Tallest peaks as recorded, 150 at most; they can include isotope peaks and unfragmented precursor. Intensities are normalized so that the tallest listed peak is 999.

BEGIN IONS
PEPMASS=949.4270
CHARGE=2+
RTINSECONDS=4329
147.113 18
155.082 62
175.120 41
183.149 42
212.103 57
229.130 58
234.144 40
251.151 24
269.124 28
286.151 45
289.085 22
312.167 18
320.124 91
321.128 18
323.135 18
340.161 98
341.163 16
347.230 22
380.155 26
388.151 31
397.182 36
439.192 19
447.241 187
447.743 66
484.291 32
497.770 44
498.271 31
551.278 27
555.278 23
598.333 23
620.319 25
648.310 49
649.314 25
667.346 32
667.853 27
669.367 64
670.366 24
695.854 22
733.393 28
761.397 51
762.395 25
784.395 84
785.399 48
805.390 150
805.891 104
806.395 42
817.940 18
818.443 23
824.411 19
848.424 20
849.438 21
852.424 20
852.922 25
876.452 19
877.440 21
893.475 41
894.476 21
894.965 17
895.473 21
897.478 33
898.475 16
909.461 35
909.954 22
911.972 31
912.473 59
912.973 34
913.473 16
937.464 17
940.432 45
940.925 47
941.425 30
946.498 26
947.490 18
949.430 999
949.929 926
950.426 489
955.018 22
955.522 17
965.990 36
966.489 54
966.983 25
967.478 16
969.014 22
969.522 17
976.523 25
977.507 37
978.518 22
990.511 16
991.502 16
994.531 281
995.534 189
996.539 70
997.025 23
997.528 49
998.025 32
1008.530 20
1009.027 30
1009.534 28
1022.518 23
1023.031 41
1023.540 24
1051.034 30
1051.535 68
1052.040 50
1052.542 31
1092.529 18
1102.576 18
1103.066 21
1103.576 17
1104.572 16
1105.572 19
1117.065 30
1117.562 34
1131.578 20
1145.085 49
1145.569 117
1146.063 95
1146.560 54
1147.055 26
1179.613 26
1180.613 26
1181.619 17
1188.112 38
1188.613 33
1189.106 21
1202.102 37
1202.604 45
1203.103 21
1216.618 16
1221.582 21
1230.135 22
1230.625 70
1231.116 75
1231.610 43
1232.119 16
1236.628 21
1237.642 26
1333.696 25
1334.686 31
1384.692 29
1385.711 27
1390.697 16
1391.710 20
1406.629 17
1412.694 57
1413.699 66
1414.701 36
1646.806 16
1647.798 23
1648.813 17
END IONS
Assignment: (ac)-MDVSGQETDWRSAAFR
Match probability: 90%
Modifications: acetylation on the N-terminus
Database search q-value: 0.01
Protein's organism: Mus musculus
Observed mass: 1896.839 Da
Order not shown by the fragments: M1-D2, S4-E7, T8-D9, W10-F15
Ion assignments:
  949.430 prec 2+
  949.929 prec 2+ 13C
  950.426 prec 2+ 13C2
  805.390 y14 2+
  805.891 y14 2+ 13C
  940.432 prec-H2O 2+
  806.395 y14 2+ 13C2
  175.120 y1
  893.475 y7
  388.151 b3
  555.278 y9 2+
  289.085 b2
  895.473 y7 13C2
  894.476 y7 13C
  876.452 y7-NH3
  1092.529 y9-NH3
Probably co-isolated: GDFFPPERPQQLPHGLGGIGMGLGPGGQPIDANHLSK/4 at m/z 948.73, with y1 147.113, y2 234.144, b3 320.124, y3 347.230, y4 484.291, y5 598.333, y6 669.367, y7 784.395, y8 897.478, y9 994.531, y11 1179.613, y12 1236.628, b12 1412.694, b14 1646.806

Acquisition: This sample is of Mus musculus origin. Sample details: strain: NRAS-mutated mouse melanoma cells; material: cultured melanoma cells; medium: HAM F-12 with 10% fetal bovine serum; extract: anti-ARAF immunoprecipitation, on-bead tryptic digest. The peptides result from digestion with trypsin. Fragmentation: HCD; instrument: Q Exactive HF-X.